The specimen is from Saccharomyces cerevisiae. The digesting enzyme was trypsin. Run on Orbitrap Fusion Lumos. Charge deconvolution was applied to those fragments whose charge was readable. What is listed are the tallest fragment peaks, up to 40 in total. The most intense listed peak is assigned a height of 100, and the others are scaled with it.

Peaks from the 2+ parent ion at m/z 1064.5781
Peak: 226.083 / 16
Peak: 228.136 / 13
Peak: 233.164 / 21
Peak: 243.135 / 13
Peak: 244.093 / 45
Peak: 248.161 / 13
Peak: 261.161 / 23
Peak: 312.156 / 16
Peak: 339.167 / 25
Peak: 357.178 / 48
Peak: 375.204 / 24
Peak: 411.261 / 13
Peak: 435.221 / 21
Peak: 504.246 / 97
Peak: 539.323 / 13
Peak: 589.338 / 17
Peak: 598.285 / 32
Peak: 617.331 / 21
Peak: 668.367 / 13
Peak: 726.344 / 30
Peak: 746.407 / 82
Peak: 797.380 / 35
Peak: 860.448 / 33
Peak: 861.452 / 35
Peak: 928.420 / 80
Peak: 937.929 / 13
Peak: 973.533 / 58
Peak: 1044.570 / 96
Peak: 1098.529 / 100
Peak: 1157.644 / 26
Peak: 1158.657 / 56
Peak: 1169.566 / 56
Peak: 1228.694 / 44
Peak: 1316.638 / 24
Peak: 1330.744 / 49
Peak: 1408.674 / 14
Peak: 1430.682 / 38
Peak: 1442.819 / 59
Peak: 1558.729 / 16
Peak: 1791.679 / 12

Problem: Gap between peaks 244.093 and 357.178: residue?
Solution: The residue mass of leucine or isoleucine (L/I) is 113.084, which matches the gap of 113.085.

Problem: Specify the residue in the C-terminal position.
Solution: The residue is lysine (K).

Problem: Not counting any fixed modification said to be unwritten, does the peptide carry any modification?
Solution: None.

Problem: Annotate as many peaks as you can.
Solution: 226.08 b2-H2O, 244.09 b2, 248.16 y2, 339.17 b3-H2O, 357.18 b3, 746.41 y7, 860.45 y8, 861.45 y8 isotope, 973.53 y9, 1044.57 y10, 1157.64 y11, 1228.69 y12, 1442.82 y14

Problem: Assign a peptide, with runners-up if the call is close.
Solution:
1. ENLESILTALALNPTNSVTK	confident, 99%

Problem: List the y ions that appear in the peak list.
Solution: y2, y7, y8, y9, y10, y11, y12 and y14.

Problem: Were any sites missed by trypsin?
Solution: Count: 0.

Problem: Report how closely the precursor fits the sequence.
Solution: Calculated m/z: 1064.5784; error: -0.3 ppm.